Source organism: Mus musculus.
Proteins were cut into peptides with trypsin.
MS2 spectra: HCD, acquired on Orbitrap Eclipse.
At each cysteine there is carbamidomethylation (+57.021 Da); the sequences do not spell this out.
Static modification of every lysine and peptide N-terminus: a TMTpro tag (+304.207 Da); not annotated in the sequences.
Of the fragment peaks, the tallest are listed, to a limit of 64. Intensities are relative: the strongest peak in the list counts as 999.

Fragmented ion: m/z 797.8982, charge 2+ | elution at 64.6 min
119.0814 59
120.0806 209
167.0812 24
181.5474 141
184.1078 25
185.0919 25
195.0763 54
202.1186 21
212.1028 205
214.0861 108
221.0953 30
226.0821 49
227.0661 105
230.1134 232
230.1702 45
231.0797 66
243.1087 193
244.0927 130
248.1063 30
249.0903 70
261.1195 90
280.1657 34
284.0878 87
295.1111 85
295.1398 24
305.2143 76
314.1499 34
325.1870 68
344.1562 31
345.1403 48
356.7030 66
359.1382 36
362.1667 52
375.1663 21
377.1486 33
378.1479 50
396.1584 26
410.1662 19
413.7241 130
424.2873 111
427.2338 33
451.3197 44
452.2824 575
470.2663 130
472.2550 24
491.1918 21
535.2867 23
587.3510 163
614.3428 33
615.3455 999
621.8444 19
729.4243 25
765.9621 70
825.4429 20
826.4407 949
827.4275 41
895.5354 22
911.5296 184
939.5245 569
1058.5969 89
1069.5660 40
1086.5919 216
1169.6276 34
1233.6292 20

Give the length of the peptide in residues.
Length: 10 residues.

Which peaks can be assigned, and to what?
615.3455 → b2
826.4407 → b4
452.2824 → b1
939.5245 → b5
230.1134 → TQ internal
1086.5919 → b6
120.0806 → F immonium
212.1028 → PN internal
243.1087 → y2-H2O
911.5296 → a5
587.3510 → a2
244.0927 → y2-NH3
424.2873 → a1
261.1195 → y2
1058.5969 → a6
295.1111 → FM(+15.99) internal
305.2143 → whole tag
249.0903 → M(+15.99)T internal
325.1870 → PNL internal
231.0797 → M(+15.99)T-H2O internal
362.1667 → y3
378.1479 → FM(+15.99)T-H2O internal
345.1403 → y3-NH3
1069.5660 → b6-NH3
359.1382 → M(+15.99)TQ-H2O internal
1169.6276 → b7-CH4SO
377.1486 → M(+15.99)TQ internal
344.1562 → y3-H2O
221.0953 → M(+15.99)T-CO internal
396.1584 → FM(+15.99)T internal
184.1078 → PN-CO internal
472.2550 → PNLF internal
491.1918 → y4-H2O
202.1186 → TQ-CO internal
375.1663 → YPN internal
1233.6292 → b7

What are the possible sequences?
FYPNLFM(+15.99)TQN
Confidence: 0.99

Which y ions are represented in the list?
y2 and y3.

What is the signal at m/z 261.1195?
The identity of the m/z 261.1195 peak is y2: the last 2 residues (QN), charge 1+.

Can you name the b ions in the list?
b1, b2, b4, b5, b6 and b7.